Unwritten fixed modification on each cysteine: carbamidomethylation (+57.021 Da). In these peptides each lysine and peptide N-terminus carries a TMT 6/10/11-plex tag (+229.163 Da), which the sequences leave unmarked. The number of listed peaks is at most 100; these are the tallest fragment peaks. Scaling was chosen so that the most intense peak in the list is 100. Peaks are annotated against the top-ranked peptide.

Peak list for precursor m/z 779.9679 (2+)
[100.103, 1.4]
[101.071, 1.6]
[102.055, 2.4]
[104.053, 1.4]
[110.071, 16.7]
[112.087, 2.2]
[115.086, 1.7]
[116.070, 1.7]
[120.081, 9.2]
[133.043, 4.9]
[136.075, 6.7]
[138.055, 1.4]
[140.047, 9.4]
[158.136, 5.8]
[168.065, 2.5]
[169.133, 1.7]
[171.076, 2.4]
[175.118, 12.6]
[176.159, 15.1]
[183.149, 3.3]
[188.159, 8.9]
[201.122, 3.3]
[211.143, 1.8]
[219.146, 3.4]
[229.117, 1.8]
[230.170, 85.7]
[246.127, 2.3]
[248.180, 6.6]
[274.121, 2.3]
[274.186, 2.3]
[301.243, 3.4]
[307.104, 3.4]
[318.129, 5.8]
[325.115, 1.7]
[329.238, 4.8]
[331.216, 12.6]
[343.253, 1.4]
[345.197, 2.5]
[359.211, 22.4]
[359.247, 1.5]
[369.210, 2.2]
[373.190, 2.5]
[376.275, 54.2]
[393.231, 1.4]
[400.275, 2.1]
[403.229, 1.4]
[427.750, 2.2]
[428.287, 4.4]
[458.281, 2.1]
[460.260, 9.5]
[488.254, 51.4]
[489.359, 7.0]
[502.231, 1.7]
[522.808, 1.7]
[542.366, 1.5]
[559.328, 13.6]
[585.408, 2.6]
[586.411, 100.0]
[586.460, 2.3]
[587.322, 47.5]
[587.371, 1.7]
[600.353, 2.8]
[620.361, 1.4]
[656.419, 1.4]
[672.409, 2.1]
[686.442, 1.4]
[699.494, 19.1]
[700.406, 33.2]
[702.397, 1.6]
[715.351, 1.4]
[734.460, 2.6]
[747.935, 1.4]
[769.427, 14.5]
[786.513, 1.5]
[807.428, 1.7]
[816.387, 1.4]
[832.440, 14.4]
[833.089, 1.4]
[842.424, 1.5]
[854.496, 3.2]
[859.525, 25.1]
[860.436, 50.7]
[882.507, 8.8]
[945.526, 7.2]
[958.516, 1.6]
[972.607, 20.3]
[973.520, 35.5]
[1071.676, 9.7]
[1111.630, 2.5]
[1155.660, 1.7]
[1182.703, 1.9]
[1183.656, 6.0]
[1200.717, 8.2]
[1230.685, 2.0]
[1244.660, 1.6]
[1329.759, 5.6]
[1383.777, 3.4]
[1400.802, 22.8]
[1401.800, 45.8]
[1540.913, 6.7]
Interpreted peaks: 376.275 (y1), 489.359 (y2), 586.411 (y3), 699.494 (y4), 859.525 (y5), 972.607 (y6), 1071.676 (y7), 1200.717 (y8), 359.211 (b1), 488.254 (b2), 587.322 (b3), 700.406 (b4), 860.436 (b5), 973.520 (b6), 1183.656 (b8), 359.247 (y1-NH3), 1182.703 (y8-H2O), 842.424 (b5-H2O), 331.216 (a1), 460.260 (a2), 559.328 (a3), 672.409 (a4), 832.440 (a5), 945.526 (a6), 1155.660 (a8), 183.149 (int(LP-CO)), 201.122 (int(EV-CO)), 211.143 (int(LP)), 229.117 (int(EV)), 246.127 (int(IC-CO)), 274.121 (int(IC)), 373.190 (int(VIC)), 502.231 (int(EVIC)), 102.055 (immonium E), 133.043 (immonium C(cam)), 230.170 (intact tag)
Peptide: EEVICLPLK
ID confidence: very strong
Modifications: only the fixed ones | Explained intensity: 69%

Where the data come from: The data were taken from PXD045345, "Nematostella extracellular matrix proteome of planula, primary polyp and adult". Taxonomy: Nematostella vectensis. Experimental condition: material: decellularized mesoglea (extracellular matrix). The protease used was trypsin. The spectra were recorded on Q Exactive.